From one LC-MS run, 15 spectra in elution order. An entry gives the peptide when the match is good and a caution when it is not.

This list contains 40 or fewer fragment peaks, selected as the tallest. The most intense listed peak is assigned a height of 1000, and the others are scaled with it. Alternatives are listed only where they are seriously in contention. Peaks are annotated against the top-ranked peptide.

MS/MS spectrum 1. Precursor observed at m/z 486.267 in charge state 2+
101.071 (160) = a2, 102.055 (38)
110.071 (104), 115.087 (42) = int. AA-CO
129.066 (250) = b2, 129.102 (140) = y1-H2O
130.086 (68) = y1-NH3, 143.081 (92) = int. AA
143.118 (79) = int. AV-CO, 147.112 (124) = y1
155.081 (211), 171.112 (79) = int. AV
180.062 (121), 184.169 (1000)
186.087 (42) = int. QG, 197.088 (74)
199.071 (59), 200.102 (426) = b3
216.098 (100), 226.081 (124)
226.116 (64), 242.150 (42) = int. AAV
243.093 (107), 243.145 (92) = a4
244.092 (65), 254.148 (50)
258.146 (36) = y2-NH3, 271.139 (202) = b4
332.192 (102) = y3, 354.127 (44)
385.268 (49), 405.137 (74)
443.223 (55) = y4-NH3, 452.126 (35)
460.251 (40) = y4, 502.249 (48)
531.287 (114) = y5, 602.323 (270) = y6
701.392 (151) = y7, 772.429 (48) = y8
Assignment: GAAAVAAQGQK
Assignment confidence: 99%
Calculated mass: 970.5196 Da
Source protein: phosphoglycerate mutase (2,3-diphosphoglycerate-dependent) (DASC09_027150, A0AAV5QM16)
Location: 238-248

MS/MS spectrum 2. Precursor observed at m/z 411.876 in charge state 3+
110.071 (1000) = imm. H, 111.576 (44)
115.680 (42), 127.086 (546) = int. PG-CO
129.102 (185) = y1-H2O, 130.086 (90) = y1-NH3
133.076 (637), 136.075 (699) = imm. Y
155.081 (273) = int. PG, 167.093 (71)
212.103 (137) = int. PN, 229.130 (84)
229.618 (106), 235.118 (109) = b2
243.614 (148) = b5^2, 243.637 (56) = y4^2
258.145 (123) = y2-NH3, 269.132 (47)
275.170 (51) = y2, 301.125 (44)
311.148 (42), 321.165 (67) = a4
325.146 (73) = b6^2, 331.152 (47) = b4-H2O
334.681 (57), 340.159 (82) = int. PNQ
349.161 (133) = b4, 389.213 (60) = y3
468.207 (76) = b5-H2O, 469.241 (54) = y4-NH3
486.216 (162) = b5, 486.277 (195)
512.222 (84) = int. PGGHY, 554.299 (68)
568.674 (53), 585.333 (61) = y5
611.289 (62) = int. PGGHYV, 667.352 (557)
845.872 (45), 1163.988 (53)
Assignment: HPGGHYVPNQK
Assignment confidence: 99%
Calculated mass: 1232.6051 Da
Source protein: Serine hydrolase (DASC09_061000, A0AAV5QW65)
Location: 190-200

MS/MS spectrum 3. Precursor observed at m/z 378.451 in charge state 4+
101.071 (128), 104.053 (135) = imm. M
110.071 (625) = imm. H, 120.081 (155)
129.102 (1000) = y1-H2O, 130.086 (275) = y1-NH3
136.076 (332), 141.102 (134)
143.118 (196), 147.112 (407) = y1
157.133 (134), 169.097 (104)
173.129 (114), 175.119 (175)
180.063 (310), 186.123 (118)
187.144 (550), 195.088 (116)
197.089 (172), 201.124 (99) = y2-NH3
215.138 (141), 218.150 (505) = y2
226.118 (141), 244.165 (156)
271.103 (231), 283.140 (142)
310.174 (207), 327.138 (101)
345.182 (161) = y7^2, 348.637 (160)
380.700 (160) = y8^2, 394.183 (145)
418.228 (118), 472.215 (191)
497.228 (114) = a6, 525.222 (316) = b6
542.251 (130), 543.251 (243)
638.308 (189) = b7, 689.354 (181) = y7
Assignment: MGHAGAIIAGGK[Carbamidomethyl]GDAK
Assignment confidence: 35%

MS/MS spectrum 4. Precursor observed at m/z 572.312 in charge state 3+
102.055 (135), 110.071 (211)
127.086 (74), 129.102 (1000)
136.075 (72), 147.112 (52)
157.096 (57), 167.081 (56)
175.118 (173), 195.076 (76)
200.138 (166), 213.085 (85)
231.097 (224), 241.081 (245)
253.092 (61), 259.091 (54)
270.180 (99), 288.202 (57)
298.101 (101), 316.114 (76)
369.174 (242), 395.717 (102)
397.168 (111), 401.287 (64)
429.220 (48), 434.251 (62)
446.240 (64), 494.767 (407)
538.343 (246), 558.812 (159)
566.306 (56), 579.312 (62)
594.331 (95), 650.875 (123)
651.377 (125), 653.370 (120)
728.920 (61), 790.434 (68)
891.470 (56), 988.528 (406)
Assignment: not identified

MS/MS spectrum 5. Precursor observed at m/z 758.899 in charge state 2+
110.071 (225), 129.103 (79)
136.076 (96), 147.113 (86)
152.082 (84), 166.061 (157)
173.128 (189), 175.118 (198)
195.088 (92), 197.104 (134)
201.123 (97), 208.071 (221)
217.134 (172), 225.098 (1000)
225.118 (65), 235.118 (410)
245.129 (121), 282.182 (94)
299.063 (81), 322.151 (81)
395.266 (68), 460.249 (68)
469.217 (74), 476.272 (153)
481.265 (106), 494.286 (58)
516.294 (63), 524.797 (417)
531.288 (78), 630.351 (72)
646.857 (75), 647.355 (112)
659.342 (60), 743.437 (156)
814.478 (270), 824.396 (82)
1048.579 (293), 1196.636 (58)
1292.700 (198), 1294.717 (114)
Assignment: no peptide assigned

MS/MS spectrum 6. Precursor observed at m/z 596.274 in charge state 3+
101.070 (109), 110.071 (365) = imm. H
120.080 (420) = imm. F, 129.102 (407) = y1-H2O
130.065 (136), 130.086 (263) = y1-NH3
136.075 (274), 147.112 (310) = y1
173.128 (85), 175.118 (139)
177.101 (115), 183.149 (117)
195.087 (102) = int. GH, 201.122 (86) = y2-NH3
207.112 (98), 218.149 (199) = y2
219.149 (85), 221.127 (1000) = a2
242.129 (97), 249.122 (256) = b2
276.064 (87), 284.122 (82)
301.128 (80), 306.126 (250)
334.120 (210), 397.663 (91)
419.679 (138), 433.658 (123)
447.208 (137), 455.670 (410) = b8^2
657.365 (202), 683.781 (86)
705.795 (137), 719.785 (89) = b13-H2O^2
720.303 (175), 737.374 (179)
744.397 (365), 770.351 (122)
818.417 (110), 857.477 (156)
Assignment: TFVGHTNDVLSC[Carbamidomethyl]SIAK, carrying a calcium ion in place of two protons (+37.947 Da) at an undetermined site
Assignment confidence: 40%

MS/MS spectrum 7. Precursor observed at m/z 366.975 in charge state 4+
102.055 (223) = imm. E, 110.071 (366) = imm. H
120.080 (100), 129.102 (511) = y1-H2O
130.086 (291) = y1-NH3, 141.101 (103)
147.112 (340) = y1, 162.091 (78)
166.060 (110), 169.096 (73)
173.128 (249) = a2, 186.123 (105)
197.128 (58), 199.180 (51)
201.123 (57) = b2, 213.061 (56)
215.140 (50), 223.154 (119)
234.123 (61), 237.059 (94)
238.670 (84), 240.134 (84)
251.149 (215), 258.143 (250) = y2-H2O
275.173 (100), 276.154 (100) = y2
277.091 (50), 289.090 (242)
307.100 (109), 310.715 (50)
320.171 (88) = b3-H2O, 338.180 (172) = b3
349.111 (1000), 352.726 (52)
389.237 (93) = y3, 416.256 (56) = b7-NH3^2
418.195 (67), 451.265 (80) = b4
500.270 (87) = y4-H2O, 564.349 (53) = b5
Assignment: SIHILK[Carbamidomethyl]VVELEK
Assignment confidence: 70%

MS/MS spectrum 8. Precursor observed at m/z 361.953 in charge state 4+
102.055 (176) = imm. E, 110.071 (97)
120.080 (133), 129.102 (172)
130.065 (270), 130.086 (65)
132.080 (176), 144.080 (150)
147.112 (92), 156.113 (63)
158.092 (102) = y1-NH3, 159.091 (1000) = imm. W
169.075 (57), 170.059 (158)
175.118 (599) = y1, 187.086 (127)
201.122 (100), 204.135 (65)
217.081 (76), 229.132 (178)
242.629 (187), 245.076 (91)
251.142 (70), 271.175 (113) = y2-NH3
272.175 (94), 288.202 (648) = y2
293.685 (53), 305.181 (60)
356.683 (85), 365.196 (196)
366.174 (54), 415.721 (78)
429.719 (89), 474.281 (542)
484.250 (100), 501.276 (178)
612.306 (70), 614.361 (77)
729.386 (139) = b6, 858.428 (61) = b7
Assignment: TWQSILEKGGGLR
Assignment confidence: 30%

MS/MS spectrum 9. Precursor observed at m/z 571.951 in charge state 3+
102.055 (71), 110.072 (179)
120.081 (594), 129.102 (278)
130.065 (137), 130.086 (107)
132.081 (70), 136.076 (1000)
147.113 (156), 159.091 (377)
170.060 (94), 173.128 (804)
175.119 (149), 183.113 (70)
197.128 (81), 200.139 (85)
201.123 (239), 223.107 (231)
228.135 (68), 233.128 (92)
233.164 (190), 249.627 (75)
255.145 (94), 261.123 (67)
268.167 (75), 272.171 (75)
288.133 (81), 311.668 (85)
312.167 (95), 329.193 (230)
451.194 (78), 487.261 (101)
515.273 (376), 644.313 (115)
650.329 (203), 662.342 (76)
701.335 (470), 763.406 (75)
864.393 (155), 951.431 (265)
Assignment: unidentified

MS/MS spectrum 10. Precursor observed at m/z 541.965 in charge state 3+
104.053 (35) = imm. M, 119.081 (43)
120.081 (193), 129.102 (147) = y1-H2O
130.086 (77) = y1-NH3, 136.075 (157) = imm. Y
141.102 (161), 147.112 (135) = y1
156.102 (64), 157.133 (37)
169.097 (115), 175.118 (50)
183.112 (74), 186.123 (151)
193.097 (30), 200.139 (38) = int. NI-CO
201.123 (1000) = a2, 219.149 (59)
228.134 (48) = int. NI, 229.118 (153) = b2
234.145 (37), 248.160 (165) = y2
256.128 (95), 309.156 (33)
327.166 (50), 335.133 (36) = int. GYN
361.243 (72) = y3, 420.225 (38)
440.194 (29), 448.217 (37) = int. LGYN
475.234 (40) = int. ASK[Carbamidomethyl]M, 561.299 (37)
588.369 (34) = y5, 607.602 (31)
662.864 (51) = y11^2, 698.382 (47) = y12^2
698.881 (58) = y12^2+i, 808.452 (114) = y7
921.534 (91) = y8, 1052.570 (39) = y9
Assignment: DLASK[Carbamidomethyl]MLGYNIITK
Assignment confidence: 70%

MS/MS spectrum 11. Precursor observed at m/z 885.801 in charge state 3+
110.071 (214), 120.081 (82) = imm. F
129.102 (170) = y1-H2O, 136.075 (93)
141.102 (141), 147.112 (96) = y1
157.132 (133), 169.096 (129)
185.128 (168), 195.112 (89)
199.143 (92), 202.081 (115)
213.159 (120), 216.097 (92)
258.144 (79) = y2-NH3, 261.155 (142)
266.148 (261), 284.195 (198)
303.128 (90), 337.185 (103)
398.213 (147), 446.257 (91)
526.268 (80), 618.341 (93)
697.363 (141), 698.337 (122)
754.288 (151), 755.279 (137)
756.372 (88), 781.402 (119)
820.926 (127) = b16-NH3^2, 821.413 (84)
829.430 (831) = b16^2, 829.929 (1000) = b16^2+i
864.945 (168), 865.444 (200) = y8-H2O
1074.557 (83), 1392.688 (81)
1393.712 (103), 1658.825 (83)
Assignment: LSEIESDKAEGRAASILFGLGFSQK isolated at M+2
Assignment confidence: 50%
Could also be: IFNATWIIDNDEKDLSLFKMIK isolated at M+1 [15%]
Different peptides fit this precursor.

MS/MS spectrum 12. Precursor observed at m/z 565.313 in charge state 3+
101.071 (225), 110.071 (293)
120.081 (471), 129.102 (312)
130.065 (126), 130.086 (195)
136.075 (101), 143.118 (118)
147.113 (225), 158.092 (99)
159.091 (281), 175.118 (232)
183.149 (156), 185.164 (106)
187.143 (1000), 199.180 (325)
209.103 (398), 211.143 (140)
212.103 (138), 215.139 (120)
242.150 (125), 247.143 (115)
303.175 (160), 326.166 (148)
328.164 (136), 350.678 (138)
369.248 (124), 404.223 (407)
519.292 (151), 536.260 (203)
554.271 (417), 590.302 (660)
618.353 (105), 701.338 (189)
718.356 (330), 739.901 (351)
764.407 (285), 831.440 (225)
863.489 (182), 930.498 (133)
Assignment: unknown

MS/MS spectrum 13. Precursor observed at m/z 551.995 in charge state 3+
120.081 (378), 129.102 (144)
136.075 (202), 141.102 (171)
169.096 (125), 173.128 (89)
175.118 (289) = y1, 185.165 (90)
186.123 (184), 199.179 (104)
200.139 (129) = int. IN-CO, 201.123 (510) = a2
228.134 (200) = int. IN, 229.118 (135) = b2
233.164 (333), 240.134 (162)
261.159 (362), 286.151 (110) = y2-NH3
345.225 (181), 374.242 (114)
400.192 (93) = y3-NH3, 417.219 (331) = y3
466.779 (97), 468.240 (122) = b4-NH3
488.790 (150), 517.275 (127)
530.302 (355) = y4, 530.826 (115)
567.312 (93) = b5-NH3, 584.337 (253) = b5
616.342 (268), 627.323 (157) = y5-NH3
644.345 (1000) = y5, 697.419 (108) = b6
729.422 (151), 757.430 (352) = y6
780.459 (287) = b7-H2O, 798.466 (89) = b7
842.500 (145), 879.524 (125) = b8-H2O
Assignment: DIAK[Carbamidomethyl]VLTVINLNQR
Assignment confidence: 70%

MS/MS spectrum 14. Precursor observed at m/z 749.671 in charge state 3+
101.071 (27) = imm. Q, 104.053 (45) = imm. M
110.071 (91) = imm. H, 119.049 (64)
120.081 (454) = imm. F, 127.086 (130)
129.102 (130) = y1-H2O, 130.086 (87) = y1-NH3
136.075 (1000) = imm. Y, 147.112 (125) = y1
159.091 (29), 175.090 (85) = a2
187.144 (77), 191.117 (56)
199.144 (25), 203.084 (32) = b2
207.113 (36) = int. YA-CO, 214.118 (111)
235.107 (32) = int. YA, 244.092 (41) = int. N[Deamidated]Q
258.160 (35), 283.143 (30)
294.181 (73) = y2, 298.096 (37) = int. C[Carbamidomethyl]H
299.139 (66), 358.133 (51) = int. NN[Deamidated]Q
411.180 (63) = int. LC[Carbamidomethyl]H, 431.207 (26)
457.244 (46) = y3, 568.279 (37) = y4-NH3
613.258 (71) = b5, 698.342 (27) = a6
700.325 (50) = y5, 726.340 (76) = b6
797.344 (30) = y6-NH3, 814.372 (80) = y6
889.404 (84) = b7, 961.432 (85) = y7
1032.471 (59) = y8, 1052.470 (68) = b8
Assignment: AMLC[Carbamidomethyl]HIYYYAFNN[Deamidated]QYFK
Assignment confidence: 55%
Could also be: AMLC[Carbamidomethyl]HIYYYAFNNQ[Deamidated]YFK [40%]
The peaks do not settle the modification site.
Source protein: Eukaryotic translation initiation factor 3 subunit C (NIP1, A0AAV5QDJ2)
Location: 494-510

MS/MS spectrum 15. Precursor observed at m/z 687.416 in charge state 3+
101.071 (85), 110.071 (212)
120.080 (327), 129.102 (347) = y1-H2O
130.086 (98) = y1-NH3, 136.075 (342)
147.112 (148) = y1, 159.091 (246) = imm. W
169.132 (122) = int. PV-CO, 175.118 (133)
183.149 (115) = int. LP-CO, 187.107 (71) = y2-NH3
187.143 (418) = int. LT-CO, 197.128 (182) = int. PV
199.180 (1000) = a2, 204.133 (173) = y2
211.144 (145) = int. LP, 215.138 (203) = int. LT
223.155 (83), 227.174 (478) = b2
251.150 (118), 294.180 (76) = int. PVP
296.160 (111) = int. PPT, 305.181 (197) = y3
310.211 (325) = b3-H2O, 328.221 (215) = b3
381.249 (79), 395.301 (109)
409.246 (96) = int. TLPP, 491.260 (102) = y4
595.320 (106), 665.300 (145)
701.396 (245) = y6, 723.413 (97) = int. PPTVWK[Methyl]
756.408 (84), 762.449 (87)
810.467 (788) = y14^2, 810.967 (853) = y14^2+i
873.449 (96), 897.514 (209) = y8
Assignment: ILTLPPTVWK[Methyl]PVPLWTGK
Assignment confidence: 80%

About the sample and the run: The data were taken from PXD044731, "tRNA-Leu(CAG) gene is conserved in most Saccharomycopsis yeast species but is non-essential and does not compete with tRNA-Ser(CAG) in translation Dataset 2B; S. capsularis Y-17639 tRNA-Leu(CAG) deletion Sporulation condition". Taxonomy: Saccharomycopsis capsularis. Conditions of this sample: strain: NRRL Y-17639; genotype: tRNA-Leu(CAG) deletion; material: cells; treatment: sporulation condition; medium: YM agar; time: 24 days at 25 °C. Proteins were digested with trypsin. The instrument in this experiment was Q Exactive; ions were fragmented by HCD.